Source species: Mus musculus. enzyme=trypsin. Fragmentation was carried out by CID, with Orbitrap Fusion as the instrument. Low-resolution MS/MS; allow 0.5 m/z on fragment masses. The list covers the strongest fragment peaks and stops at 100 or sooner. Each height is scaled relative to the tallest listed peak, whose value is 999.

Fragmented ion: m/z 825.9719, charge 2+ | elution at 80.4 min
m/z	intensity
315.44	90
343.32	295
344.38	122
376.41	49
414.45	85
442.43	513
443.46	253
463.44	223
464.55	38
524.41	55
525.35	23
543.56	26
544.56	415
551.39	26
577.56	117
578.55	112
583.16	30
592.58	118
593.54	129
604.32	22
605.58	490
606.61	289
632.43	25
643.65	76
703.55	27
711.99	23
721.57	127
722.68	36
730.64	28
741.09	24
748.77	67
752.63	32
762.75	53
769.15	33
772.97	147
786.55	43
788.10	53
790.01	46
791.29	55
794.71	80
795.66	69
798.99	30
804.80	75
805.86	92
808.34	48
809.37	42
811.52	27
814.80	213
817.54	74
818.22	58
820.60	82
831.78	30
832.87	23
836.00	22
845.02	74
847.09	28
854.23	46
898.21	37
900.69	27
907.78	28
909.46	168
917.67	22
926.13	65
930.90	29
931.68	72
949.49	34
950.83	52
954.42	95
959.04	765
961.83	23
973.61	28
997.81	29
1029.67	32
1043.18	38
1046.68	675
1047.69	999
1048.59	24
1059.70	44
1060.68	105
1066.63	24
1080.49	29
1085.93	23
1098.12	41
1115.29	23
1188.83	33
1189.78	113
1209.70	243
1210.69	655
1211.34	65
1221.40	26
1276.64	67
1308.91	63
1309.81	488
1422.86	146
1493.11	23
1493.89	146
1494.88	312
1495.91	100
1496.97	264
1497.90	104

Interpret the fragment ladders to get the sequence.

The precursor, m/z 825.9719 with charge state 2+, has neutral mass 1649.929 Da.

Here is the y series, read from the C-terminus and starting from water plus a proton (19.018):
y1 376.41: +357.39 = K(+229.16)
y2 463.44: +87.03 = S
y3 592.58: +129.14 = E
y4 721.57: +128.99 = E
y5 820.60: +99.03 = V
y7 1046.68: +226.08 = perhaps E + P, or L/I + L/I (order unknown)
y8 1209.70: +163.02 = Y
y9 1308.91: +99.21 = V
The gap from the last y ion to the whole peptide (MH+) is 342.03, which corresponds to L/I with the terminal +229.16

For the b series, read from the N-terminus and start from a proton (1.007):
b1 343.32: +342.31 = L/I with the terminal +229.16
b2 442.43: +99.11 = V
b ion 1059.70: +617.27 = an unresolved gap
b ion 1188.83: +129.13 = E
Spacing between the final b ion and MH+ minus water: 444.10 = perhaps K(+229.16) + S (order unknown)

Combined: (+229.16)-LVY[226.08 Da]VEESK(+229.16). These steps give only the mass of each gap. Each L may be isoleucine.

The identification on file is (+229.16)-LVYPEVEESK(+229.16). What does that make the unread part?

- PE: calculated 226.095, observed 226.08
Its calculated mass is 1649.928 Da, and the precursor gives 1649.929.

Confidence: near certain
Explained peaks: 376.41 = y1, 463.44 = y2, 592.58 = y3, 721.57 = y4, 820.60 = y5, 1046.68 = y7, 1209.70 = y8, 1308.91 = y9, 343.32 = b1, 442.43 = b2, 1059.70 = b7, 1188.83 = b8, 703.55 = y4-18, 931.68 = y6-18, 1029.67 = y7-17, 315.44 = a1, 414.45 = a2, 577.56 = a3, 605.58 = b3 or y8^2, 464.55 = y2 M+1, 722.68 = y4 M+1